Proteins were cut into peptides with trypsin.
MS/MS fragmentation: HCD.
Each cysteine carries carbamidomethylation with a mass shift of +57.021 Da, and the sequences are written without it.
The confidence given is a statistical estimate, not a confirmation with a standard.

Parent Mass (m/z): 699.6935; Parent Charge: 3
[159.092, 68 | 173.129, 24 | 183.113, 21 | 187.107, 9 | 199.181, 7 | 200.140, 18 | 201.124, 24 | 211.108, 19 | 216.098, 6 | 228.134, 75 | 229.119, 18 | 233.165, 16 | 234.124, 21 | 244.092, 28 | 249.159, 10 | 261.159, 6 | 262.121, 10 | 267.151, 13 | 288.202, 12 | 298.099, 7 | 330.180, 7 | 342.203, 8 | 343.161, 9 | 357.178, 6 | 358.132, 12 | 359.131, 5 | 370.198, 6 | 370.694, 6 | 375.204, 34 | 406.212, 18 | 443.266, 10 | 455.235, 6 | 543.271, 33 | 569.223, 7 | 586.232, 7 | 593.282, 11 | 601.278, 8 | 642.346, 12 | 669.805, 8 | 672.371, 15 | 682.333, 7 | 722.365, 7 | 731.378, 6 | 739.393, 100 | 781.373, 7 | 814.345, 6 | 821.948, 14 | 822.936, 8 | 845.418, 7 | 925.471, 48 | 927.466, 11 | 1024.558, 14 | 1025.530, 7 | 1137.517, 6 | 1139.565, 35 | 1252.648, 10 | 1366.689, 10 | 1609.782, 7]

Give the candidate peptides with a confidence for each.
INFLNENIDVWPVHCVK [99%]

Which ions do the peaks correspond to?
159.092 -> Imm-W; 200.140 -> a2; 201.124 -> int ID-CO; 211.108 -> b2-NH3; 216.098 -> int NE-CO; 228.134 -> b2; 229.119 -> int ID; 233.165 -> int FL-CO; 234.124 -> int NF-CO; 244.092 -> int NE; 261.159 -> int FL; 262.121 -> int NF; 298.099 -> int HC; 343.161 -> int NID; 357.178 -> int LNE; 370.198 -> y6 2+; 375.204 -> b3; 406.212 -> y3; 543.271 -> y4; 642.346 -> y5; 722.365 -> y6-NH3; 731.378 -> b6; 739.393 -> y6; 845.418 -> b7; 925.471 -> y7; 1139.565 -> y9; 1252.648 -> y10; 1366.689 -> y11; 1609.782 -> y13

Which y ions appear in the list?
y3, y4, y5, y6, y7, y9, y10, y11 and y13.

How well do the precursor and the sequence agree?
The mass error is +3.5 ppm, as the calculated m/z is 699.6911.

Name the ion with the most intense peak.
What appears at m/z 739.393 is y6, namely the last 6 residues (PVHCVK), charge 1+.

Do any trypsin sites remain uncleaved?
No missed sites.